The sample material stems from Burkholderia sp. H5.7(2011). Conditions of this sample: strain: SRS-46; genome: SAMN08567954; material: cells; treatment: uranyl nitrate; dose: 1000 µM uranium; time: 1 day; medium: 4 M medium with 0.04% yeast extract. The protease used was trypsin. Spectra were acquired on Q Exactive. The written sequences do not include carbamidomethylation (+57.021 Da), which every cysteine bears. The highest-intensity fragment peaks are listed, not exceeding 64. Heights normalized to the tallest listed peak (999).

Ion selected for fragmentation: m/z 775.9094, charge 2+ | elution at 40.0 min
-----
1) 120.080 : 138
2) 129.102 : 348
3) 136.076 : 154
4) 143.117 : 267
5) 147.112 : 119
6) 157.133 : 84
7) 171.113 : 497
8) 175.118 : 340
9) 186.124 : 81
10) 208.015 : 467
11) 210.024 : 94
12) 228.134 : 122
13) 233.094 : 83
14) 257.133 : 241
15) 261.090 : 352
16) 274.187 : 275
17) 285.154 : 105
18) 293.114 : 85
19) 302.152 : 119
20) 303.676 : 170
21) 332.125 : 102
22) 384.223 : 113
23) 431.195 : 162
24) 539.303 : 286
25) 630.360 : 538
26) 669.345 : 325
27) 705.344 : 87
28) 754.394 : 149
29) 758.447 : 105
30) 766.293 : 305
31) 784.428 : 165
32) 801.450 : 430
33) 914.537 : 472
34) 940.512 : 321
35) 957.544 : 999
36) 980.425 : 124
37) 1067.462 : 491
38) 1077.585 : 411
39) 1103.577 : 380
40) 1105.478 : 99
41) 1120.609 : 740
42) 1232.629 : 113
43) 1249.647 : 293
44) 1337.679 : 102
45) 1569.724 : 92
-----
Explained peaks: 175.118 [y_1]; 274.187 [y_2]; 630.360 [y_5]; 801.450 [y_6]; 957.544 [y_8]; 1120.609 [y_9]; 1249.647 [y_10]; 171.113 [b_2]; 302.152 [b_3]; 431.195 [b_4]; 784.428 [y_6-NH3]; 940.512 [y_8-NH3]; 1103.577 [y_9-NH3]; 1232.629 [y_10-NH3]; 143.117 [a_2]; 228.134 [internal NL]; 233.094 [internal ME-CO]; 261.090 [internal ME]; 293.114 [internal EY]; 332.125 [internal AME]; 136.076 [imm. Y]
ID: VAMEYGVK(carb)NLEVR
ID confidence: good
Chemical formula: C67H111N19O21S | Calculated monoisotopic mass: 1549.7923 Da | Precursor error: +7.7 ppm | Matched intensity: 57% | Backbone bonds with an ion: 8 of 12 | Neutral mass: 1549.804 Da | Stretches of unproven order: V1-A2, G6-V7, N9-E11